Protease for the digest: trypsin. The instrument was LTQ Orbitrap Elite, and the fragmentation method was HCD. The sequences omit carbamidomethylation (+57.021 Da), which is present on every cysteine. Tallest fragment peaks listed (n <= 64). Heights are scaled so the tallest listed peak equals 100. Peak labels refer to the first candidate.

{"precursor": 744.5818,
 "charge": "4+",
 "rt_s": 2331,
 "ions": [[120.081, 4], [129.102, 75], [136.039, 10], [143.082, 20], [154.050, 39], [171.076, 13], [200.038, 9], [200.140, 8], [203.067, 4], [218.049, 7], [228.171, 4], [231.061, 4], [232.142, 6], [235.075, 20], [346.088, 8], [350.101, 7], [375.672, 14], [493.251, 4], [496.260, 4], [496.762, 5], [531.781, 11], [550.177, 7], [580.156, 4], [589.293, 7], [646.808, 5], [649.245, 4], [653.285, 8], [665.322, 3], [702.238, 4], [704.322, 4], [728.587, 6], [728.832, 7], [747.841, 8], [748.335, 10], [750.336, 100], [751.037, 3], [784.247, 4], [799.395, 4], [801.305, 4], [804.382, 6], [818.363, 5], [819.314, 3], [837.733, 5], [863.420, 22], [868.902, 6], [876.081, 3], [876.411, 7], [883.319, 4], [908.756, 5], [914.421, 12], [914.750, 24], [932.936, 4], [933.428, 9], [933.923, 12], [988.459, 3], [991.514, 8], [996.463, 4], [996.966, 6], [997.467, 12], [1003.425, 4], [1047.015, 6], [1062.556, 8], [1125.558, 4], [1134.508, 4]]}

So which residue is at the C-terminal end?
Arginine (R)

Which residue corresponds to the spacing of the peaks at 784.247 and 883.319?
The peaks are 99.072 apart, matching valine (V) with residue mass 99.068.

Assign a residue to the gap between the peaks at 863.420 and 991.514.
Gap of 128.094 observed, consistent with residue mass 128.095 for lysine (K).

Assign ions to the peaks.
232.142,y2 +GR
493.251,y4 +FN
653.285,y5 +C
750.336,y6 +P
375.672,y6^2+
863.420,y7 +L
991.514,y8 +K
496.260,y8^2+
1062.556,y9 +A
531.781,y9^2+
589.293,y10^2+ +N[Deamidated]
646.808,y11^2+ +D
704.322,y12^2+ +D
747.841,y13^2+ +S
804.382,y14^2+ +I
868.902,y15^2+ +E
933.428,y16^2+ +E
997.467,y17^2+ +K
665.322,y17^3+
1047.015,y18^2+ +V
799.395,y21^3+ +FGV
837.733,y22^3+ +D
876.081,y23^3+ +D
914.421,y24^3+ +D
235.075,b2 +SM[Oxidation]
350.101,b3 +D
580.156,b5 +DD
784.247,b7 +FG
883.319,b8 +V
988.459,y17-H2O^2+
171.076,b2-CH4SO
819.314,b8-CH4SO
728.587,p-CH4SO^4+
200.140,AK internal
203.067,SD internal
228.171,VK internal
231.061,DD internal
346.088,DDD internal
120.081,imm(F)
496.762,y8^2+ M+1
728.832,p-CH4SO^4+ M+1
876.411,y23^3+ M+1
914.750,y24^3+ M+1
933.923,y16^2+ M+1

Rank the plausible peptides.
SM[Oxidation]DDDFGVVKEEISDDN[Deamidated]AKLPCFNGR
Chance of being right: 99%

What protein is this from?
Segment polarity protein dishevelled homolog DVL-3 (DVL3, Q92997), residues 48 to 73.

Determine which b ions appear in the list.
b2, b3, b5, b7 and b8.

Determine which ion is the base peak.
mz=750.336; ion=y6; description=the last 6 residues (PCFNGR), charge 1+

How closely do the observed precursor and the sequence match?
The expected m/z is 744.5813, making the error +0.7 ppm.